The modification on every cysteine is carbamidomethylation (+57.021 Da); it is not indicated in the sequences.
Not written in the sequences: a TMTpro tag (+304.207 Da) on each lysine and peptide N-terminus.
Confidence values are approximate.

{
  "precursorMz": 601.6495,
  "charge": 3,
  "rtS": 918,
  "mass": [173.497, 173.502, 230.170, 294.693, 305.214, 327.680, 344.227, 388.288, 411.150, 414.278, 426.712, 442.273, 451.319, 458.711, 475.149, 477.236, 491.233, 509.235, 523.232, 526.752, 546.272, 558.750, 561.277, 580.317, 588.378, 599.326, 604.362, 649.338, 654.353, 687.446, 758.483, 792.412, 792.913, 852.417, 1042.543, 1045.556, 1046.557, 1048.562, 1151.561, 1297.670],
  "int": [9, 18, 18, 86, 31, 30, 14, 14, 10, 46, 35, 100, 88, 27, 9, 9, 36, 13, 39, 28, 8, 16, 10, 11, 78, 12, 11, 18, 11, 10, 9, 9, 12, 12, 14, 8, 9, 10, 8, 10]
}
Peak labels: 451.319 [y1 +K]; 588.378 [y2 +H]; 294.693 [y2^2]; 687.446 [y3 +V]; 344.227 [y3^2]; 758.483 [y4 +A]; 442.273 [b1 +H]; 654.353 [b3 +PD]; 327.680 [b3^2]; 458.711 [b5^2 +M[Oxidation]D]; 523.232 [b6^2 +E]; 558.750 [b7^2 +A]; 1297.670 [y9-CH4SO]; 852.417 [b5-CH4SO]; 1151.561 [b8-CH4SO]; 414.278 [a1]; 580.317 [prec-CH4SO^3]; 475.149 [internal-PDM[Oxidation]D]; 305.214 [tag ion]
ID: HPDM[Oxidation]DEAVHK - secure
Modified residues: oxidation on M4 | Elemental formula: C65[13C]14H125N17[15N]4O24S | Calculated mass: 1801.9278 Da | Mass error: -0.6 ppm | Matched intensity: 67% | Bonds covered: 7 of 9 | Protein match: SH3 and multiple ankyrin repeat domains protein 1 (Shank1, Q9WV48) | Order not fixed by the main ion series: P2-D3, M4-D5

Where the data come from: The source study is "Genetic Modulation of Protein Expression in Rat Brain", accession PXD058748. The sample was taken from Rattus norvegicus. Experimental condition: material: whole brain. Peptides were produced with trypsin as the protease. Instrument = Orbitrap Fusion; fragmentation = HCD.